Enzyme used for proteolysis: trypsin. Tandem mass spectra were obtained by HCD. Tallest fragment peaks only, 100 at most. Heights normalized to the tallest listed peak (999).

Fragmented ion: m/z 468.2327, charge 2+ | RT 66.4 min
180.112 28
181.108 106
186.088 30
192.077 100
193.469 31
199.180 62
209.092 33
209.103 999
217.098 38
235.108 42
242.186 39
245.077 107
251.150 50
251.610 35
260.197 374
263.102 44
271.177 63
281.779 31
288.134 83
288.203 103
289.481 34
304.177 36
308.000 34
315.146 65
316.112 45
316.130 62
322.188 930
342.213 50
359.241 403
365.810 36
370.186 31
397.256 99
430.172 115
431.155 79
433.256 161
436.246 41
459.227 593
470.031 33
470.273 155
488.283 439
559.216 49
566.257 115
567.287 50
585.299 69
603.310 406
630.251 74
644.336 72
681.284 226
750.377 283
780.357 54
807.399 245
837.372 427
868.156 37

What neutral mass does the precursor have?
The m/z less the proton mass (1.00728), all multiplied by 2, is 934.451 Da.

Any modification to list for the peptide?
Modifications to report: none.

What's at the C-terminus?
It is arginine (R).

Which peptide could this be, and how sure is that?
QGFDEAIR
Assignment confidence: 99%
Not ruled out: none close

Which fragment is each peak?
459.227 = precursor-H2O^2+; 488.283 = y4; 603.310 = y5; 359.241 = y3; 750.377 = y6; 807.399 = y7; 470.273 = y4-H2O; 430.172 = b4-H2O; 245.077 = internal-DE; 288.203 = y2; 431.155 = b4-NH3; 630.251 = b6-H2O; 585.299 = y5-H2O; 315.146 = b3-H2O; 271.177 = y2-NH3; 316.130 = b3-NH3; 342.213 = y3-NH3; 559.216 = b5-H2O; 316.112 = internal-DEA; 263.102 = internal-FD; 235.108 = internal-FD-CO; 186.088 = b2
Apparently also in the isolation window: VGVDEDFR, 2+, precursor 468.72. Ions: 322.188 = y2; 566.257 = y4; 681.284 = y5; 780.357 = y6; 837.372 = y7